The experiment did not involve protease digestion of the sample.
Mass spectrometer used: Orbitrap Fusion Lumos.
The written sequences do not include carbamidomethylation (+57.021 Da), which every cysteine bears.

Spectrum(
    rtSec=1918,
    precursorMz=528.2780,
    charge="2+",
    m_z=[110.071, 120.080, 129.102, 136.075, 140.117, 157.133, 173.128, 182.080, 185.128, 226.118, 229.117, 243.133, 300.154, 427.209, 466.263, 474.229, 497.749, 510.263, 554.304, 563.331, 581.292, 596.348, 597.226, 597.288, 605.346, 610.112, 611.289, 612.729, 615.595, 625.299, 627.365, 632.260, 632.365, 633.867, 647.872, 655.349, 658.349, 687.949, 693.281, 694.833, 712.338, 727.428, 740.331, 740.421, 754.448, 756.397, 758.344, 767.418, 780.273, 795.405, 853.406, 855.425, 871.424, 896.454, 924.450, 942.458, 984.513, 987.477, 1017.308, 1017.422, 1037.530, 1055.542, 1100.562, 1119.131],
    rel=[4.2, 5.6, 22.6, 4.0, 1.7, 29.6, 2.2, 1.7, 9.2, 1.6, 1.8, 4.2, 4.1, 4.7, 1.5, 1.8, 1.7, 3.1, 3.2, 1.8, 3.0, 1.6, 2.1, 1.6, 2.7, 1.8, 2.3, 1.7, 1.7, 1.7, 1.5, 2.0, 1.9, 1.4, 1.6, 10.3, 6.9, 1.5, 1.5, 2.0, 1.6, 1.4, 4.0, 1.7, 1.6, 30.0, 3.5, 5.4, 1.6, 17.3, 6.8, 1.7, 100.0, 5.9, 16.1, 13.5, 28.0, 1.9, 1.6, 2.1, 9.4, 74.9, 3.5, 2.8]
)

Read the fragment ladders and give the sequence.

The precursor's neutral mass is 1054.541 Da, given m/z 528.2780 and charge 2+.

Reading the y ions from the C-terminus, with water plus a proton (19.018) as the start:
y 554.304: +535.286 = unidentified residues
y 655.349: +101.045 = T
y 756.397: +101.048 = T
y 871.424: +115.027 = D
y 984.513: +113.089 = L/I
Between the last y ion and the whole peptide (MH+): 71.04 = A

Take a proton (1.007) as the start and read the b series from the N-terminus:
b2 185.128: +184.121 = a gap, perhaps A + L/I
b3 300.154: +115.026 = D
b 658.349: +358.195 = unidentified residues
b 795.405: +137.056 = H
b 924.450: +129.045 = E
What is left from the last b ion to MH+ less water: 113.09 = L/I

Across the two ladders, b 658.349 to the complement of y 554.304: 156.10 = R

Assigned peptide ALDTTRHEL, theoretical mass 1054.541 Da. The ladders do not distinguish L from I.

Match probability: 0.99
Fragment ions: {"110.07": "Imm-H", "157.13": "a2", "185.13": "b2", "229.12": "LD internal", "243.13": "y2-H2O", "300.15": "b3", "427.21": "y7-H2O^2", "474.23": "DTTR internal", "554.30": "y4", "655.35": "y5", "658.35": "b6", "756.40": "y6", "767.42": "a7", "795.41": "b7", "853.41": "y7-H2O", "871.42": "y7", "896.45": "a8", "924.45": "b8", "984.51": "y8", "1055.54": "p"}